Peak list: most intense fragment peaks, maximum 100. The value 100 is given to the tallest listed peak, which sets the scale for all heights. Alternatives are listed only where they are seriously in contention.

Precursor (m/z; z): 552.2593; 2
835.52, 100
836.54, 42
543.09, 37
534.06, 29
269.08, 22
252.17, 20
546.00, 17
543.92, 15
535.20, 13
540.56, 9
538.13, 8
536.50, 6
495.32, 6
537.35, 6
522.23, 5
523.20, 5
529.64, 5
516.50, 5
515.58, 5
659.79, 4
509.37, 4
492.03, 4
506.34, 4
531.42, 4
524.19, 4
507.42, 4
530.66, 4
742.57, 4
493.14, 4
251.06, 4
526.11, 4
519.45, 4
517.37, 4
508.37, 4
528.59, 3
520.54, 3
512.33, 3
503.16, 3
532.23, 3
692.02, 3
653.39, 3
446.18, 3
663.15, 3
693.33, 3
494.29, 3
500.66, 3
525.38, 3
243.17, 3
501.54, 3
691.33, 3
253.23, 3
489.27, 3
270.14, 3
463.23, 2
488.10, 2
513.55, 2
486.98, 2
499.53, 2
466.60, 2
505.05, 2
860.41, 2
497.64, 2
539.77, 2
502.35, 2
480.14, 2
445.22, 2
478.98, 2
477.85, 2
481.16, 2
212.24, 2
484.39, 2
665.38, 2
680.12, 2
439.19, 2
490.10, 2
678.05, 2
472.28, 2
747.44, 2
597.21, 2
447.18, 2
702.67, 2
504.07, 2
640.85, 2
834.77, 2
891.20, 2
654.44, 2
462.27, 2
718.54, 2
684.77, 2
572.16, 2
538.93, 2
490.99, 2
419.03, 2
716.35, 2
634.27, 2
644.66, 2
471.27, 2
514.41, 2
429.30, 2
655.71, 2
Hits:
#1 HMLGKC[+47.9847]PNR (35%)
Observed mass: 1102.504 Da
Assigned peaks: 835.52 -> y7 | 836.54 -> y7 isotope | 543.09 -> precursor-H2O^2 | 269.08 -> b2 | 252.17 -> b2-NH3 | 665.38 -> y5

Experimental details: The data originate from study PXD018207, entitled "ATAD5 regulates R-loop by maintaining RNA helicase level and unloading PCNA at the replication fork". Sample from Homo sapiens. The study asks how ATAD5, a PCNA unloader, limits R-loops at transcription-replication conflicts. Strep-tagged ATAD5 was pulled down from nuclear extracts of transfected HEK293T cells and compared with mock pull-downs to identify interacting proteins such as RNA helicases. Experimental condition: strain: HEK293T; material: nuclear extract; extract: Strep-Tactin pull-down. The sample was digested using trypsin. How were the spectra acquired? On Orbitrap Fusion Lumos, using CID. Expect fragment mass errors of up to 0.5 m/z.